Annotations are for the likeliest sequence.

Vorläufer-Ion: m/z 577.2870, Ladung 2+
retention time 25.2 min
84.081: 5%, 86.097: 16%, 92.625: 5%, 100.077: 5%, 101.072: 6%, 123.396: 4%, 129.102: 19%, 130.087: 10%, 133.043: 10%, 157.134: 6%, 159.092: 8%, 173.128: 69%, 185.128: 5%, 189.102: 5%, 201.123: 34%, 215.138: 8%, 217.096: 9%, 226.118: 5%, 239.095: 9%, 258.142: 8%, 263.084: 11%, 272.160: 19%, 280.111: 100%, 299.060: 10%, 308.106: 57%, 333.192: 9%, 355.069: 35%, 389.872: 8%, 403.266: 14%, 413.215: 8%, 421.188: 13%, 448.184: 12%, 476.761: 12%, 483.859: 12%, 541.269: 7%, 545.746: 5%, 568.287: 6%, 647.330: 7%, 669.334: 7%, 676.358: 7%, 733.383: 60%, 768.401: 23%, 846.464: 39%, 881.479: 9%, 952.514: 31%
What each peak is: 403.266 -> y3, 676.358 -> y6, 733.383 -> y7, 846.464 -> y8, 308.106 -> b2, 421.188 -> b3, 129.102 -> y1-H2O, 130.087 -> y1-NH3, 258.142 -> y2-NH3, 133.043 -> a1, 280.111 -> a2, 568.287 -> precursor-H2O^2+, 84.081 -> Imm-K-NH3, 86.097 -> Imm-L/I, 101.072 -> Imm-Q
Best match: C[Carbamidomethyl]FIGGTDKQK
Confidence: 0.90
Modifications: carbamidomethylation on C1 | Formula: C49H80N14O16S | Monoisotopic mass: 1152.5597 Da | Error: -0.3 ppm | Matched intensity: 48% | Protein's organism: Bacillus atrophaeus | Precursor neutral mass: 1152.559 Da
Probable second peptide in the scan: TVALVQQHEK [z=2] - 201.123 -> b2, 272.160 -> b3, 413.215 -> y3, 541.269 -> y4, 669.334 -> y5, 768.401 -> y6, 881.479 -> y7, 952.514 -> y8

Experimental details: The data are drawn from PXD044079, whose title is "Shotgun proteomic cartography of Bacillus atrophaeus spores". Source organism: Bacillus atrophaeus ATCC 9372. Conditions of this sample: strain: ATCC 9372; material: spores; extract: SDS-PAGE single band, trypsin digest. Enzyme used for proteolysis: trypsin. Note that the instrument was Q Exactive HF.